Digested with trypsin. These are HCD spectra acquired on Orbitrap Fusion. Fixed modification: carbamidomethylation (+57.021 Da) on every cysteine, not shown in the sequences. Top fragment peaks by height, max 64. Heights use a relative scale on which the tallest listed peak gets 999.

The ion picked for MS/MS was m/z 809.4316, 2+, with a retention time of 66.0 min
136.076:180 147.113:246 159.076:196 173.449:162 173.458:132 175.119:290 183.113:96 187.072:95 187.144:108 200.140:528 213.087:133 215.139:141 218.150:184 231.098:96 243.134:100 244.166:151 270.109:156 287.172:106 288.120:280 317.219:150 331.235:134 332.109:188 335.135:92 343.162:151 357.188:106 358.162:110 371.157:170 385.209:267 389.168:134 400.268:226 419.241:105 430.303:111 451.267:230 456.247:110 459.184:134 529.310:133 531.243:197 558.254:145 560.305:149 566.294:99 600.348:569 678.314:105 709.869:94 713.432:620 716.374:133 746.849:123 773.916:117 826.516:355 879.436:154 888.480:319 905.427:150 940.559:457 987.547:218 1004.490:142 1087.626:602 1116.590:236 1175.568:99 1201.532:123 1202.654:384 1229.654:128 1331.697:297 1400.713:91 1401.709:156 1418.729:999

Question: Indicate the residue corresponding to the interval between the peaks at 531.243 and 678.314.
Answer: The interval measures 147.071 and matches phenylalanine (F), residue mass 147.068.

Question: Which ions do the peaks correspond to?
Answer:
ion	m/z
y1 +K	147.113
y2 +P	244.166
y3 +R	400.268
y4 +E	529.310
y5 +A	600.348
y6 +L	713.432
y7 +L	826.516
y8 +N	940.559
y9 +F	1087.626
y10 +D	1202.654
y11 +E	1331.697
y12 +S	1418.729
y12(2+)	709.869
y13(2+) +K	773.916
b2 +AK	200.140
b3 +S	287.172
b5 +ED	531.243
b6 +F	678.314
y12-18	1400.713
y12-17	1401.709
b2-17	183.113
int SED	332.109
int AER	357.188

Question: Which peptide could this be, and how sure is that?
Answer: AKSEDFNLLAERPK
Match probability: 99%
Also possible: none in contention

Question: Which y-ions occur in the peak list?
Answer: y1, y2, y3, y4, y5, y6, y7, y8, y9, y10, y11, y12 and y13.

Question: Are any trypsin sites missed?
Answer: The enzyme failed to cut after K2, giving a count of 1.

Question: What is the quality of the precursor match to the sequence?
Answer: Compared with the calculated m/z (809.4334), the error amounts to -2.2 ppm.